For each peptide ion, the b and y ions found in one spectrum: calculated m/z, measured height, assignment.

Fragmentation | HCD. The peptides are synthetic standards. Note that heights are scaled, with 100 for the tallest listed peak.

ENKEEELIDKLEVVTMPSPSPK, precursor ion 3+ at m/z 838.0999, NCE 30
1. MZ:147.113 | intensity:11 | annotation:y1
2. MZ:244.166 | intensity:31 | annotation:y2
3. MZ:372.188 | intensity:4 | annotation:b3
4. MZ:428.250 | intensity:24 | annotation:y4
5. MZ:501.230 | intensity:11 | annotation:b4
6. MZ:515.282 | intensity:5 | annotation:y5
7. MZ:612.335 | intensity:98 | annotation:y6
8. MZ:630.273 | intensity:3 | annotation:b5
9. MZ:671.348 | intensity:15 | annotation:b11++
10. MZ:706.895 | intensity:8 | annotation:y13++
11. MZ:735.870 | intensity:15 | annotation:b12++
12. MZ:743.376 | intensity:43 | annotation:y7
13. MZ:759.316 | intensity:4 | annotation:b6
14. MZ:764.408 | intensity:11 | annotation:y14++
15. MZ:785.404 | intensity:18 | annotation:b13++
16. MZ:820.950 | intensity:5 | annotation:y15++
17. MZ:834.938 | intensity:11 | annotation:b14++
18. MZ:844.423 | intensity:100 | annotation:y8
19. MZ:872.400 | intensity:11 | annotation:b7
20. MZ:877.492 | intensity:5 | annotation:y16++
21. MZ:885.462 | intensity:4 | annotation:b15++
22. MZ:942.013 | intensity:15 | annotation:y17++
23. MZ:943.492 | intensity:85 | annotation:y9
24. MZ:985.484 | intensity:21 | annotation:b8
25. MZ:1006.535 | intensity:17 | annotation:y18++
26. MZ:1042.560 | intensity:53 | annotation:y10
27. MZ:1071.056 | intensity:21 | annotation:y19++
28. MZ:1100.511 | intensity:15 | annotation:b9
29. MZ:1135.067 | intensity:5 | annotation:b20++
30. MZ:1171.603 | intensity:48 | annotation:y11
31. MZ:1284.687 | intensity:15 | annotation:y12

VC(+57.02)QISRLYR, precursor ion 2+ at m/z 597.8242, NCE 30
1. MZ:175.119 | intensity:100 | annotation:y1
2. MZ:260.106 | intensity:51 | annotation:b2
3. MZ:338.182 | intensity:10 | annotation:y2
4. MZ:388.165 | intensity:36 | annotation:b3
5. MZ:468.275 | intensity:21 | annotation:y7++
6. MZ:501.249 | intensity:7 | annotation:b4
7. MZ:548.290 | intensity:46 | annotation:y8++
8. MZ:588.281 | intensity:7 | annotation:b5
9. MZ:744.382 | intensity:11 | annotation:b6
10. MZ:807.484 | intensity:8 | annotation:y6
11. MZ:857.466 | intensity:8 | annotation:b7
12. MZ:1020.530 | intensity:66 | annotation:b8

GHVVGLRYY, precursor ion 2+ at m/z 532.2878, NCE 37
1. MZ:182.081 | intensity:2 | annotation:y1
2. MZ:195.088 | intensity:100 | annotation:b2
3. MZ:294.156 | intensity:25 | annotation:b3
4. MZ:345.145 | intensity:3 | annotation:y2
5. MZ:393.224 | intensity:1 | annotation:b4
6. MZ:501.246 | intensity:2 | annotation:y3
7. MZ:503.777 | intensity:1 | annotation:y8++
8. MZ:614.330 | intensity:2 | annotation:y4
9. MZ:671.351 | intensity:23 | annotation:y5
10. MZ:770.420 | intensity:48 | annotation:y6
11. MZ:869.488 | intensity:44 | annotation:y7

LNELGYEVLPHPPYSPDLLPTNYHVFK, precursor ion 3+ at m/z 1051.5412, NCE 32
1. MZ:147.113 | intensity:5 | annotation:y1
2. MZ:197.128 | intensity:3 | annotation:y3++
3. MZ:228.134 | intensity:80 | annotation:b2
4. MZ:294.181 | intensity:8 | annotation:y2
5. MZ:357.177 | intensity:100 | annotation:b3
6. MZ:393.250 | intensity:7 | annotation:y3
7. MZ:470.261 | intensity:8 | annotation:b4
8. MZ:503.261 | intensity:8 | annotation:y8++
9. MZ:527.282 | intensity:4 | annotation:b5
10. MZ:530.309 | intensity:16 | annotation:y4
11. MZ:559.803 | intensity:1 | annotation:y9++
12. MZ:690.346 | intensity:3 | annotation:b6
13. MZ:693.372 | intensity:6 | annotation:y5
14. MZ:807.415 | intensity:4 | annotation:y6
15. MZ:819.388 | intensity:3 | annotation:b7
16. MZ:895.959 | intensity:2 | annotation:y15++
17. MZ:908.462 | intensity:4 | annotation:y7
18. MZ:918.457 | intensity:4 | annotation:b8
19. MZ:944.486 | intensity:75 | annotation:y16++
20. MZ:1005.515 | intensity:58 | annotation:y8
21. MZ:1013.015 | intensity:7 | annotation:y17++
22. MZ:1031.541 | intensity:1 | annotation:b9
23. MZ:1061.542 | intensity:19 | annotation:y18++
24. MZ:1118.083 | intensity:8 | annotation:y19++
25. MZ:1118.599 | intensity:19 | annotation:y9
26. MZ:1167.618 | intensity:9 | annotation:y20++
27. MZ:1231.683 | intensity:11 | annotation:y10
28. MZ:1232.139 | intensity:9 | annotation:y21++
29. MZ:1265.652 | intensity:2 | annotation:b11
30. MZ:1313.671 | intensity:6 | annotation:y22++
31. MZ:1342.181 | intensity:21 | annotation:y23++
32. MZ:1346.710 | intensity:2 | annotation:y11
33. MZ:1398.723 | intensity:6 | annotation:y24++
34. MZ:1443.763 | intensity:9 | annotation:y12
35. MZ:1459.758 | intensity:1 | annotation:b13
36. MZ:1463.245 | intensity:3 | annotation:y25++
37. MZ:1622.821 | intensity:2 | annotation:b14
38. MZ:1693.858 | intensity:2 | annotation:y14
39. MZ:1790.911 | intensity:4 | annotation:y15
40. MZ:1887.964 | intensity:16 | annotation:y16

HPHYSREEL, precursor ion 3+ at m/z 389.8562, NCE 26
1. MZ:132.102 | intensity:23 | annotation:y1
2. MZ:186.593 | intensity:29 | annotation:b3++
3. MZ:235.119 | intensity:100 | annotation:b2
4. MZ:372.178 | intensity:45 | annotation:b3
5. MZ:390.187 | intensity:87 | annotation:y3
6. MZ:398.695 | intensity:8 | annotation:y6++
7. MZ:467.225 | intensity:48 | annotation:y7++
8. MZ:515.751 | intensity:59 | annotation:y8++
9. MZ:518.733 | intensity:34 | annotation:b8++
10. MZ:546.288 | intensity:13 | annotation:y4
11. MZ:633.320 | intensity:81 | annotation:y5
12. MZ:796.384 | intensity:72 | annotation:y6
13. MZ:933.442 | intensity:10 | annotation:y7